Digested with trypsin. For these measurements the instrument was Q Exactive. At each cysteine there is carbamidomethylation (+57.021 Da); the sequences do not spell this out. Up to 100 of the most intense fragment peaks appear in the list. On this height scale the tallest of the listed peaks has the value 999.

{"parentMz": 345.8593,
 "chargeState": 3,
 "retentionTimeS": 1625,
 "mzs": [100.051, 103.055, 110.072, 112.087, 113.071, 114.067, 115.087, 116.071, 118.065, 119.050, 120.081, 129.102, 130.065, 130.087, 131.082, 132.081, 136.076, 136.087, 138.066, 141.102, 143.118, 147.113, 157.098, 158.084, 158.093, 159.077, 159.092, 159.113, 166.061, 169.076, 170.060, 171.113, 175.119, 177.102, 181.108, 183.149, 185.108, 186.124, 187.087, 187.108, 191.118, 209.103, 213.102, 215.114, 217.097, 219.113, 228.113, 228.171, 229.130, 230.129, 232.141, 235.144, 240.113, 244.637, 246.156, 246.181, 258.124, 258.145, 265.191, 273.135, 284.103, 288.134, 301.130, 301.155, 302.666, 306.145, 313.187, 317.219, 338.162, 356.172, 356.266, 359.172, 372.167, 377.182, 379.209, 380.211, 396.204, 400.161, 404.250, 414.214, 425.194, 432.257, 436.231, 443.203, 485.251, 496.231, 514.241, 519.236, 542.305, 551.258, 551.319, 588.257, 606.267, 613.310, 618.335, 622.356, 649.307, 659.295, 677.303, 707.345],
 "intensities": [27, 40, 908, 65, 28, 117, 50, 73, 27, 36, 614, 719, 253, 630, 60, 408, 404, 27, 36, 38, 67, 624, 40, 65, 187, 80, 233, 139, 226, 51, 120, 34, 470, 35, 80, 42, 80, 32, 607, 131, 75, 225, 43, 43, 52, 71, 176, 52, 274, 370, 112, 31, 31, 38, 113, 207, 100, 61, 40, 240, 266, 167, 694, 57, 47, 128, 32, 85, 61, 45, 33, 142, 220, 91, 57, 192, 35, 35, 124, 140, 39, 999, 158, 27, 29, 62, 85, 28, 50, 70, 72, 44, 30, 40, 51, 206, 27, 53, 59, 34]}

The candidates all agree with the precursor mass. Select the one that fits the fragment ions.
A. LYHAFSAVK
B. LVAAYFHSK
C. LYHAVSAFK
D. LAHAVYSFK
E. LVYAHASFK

Option: A; peptide: LYHAFSAVK. b and y ions matched: 10 for A, 1 for B, 6 for C, 1 for D and 1 for E.

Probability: 99%
Fragment annotation:
110.072 imm H
120.081 imm F
129.102 y1-H2O
130.087 y1-NH3
136.076 imm Y
147.113 y1
159.113 y3++
228.171 y2-H2O
246.181 y2
258.145 int(SAV)
288.134 int(AFS-H2O)
306.145 int(AFS)
317.219 y3
356.172 int(HAF)
372.167 int(YHA)
377.182 int(AFSA)
380.211 y7++
396.204 b3-H2O
404.250 y4
414.214 b3
436.231 b8-H2O++
443.203 int(HAFS)
485.251 b4
519.236 int(YHAF)
551.319 y5
622.356 y6